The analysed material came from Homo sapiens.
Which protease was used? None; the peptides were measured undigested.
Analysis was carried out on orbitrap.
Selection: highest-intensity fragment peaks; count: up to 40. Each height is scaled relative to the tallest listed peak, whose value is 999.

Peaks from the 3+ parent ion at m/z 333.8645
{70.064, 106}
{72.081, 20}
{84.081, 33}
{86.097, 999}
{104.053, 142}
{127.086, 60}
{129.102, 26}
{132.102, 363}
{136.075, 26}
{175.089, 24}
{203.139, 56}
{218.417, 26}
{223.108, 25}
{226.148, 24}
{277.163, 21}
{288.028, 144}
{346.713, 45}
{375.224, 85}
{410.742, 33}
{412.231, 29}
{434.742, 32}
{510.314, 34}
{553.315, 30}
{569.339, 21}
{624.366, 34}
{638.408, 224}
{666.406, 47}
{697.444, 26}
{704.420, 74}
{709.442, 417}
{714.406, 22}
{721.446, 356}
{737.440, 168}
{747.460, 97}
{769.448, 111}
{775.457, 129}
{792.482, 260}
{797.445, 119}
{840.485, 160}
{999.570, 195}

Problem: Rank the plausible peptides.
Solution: GPKRNLMAL - 95%

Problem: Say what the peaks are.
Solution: immonium L/I 86.097; y1 132.102; a6 638.408; p 999.570; immonium M 104.053; b7 797.445; a7 769.448; immonium P 70.064; a2 127.086; y2 203.139; b6 666.406; immonium K-NH3 84.081; b8++ 434.742; b5 553.315; b5++ 277.163

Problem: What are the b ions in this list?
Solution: b5, b6, b7 and b8.

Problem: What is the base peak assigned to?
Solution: The ion immonium L/I accounts for m/z 86.097: the immonium ion of leucine or isoleucine.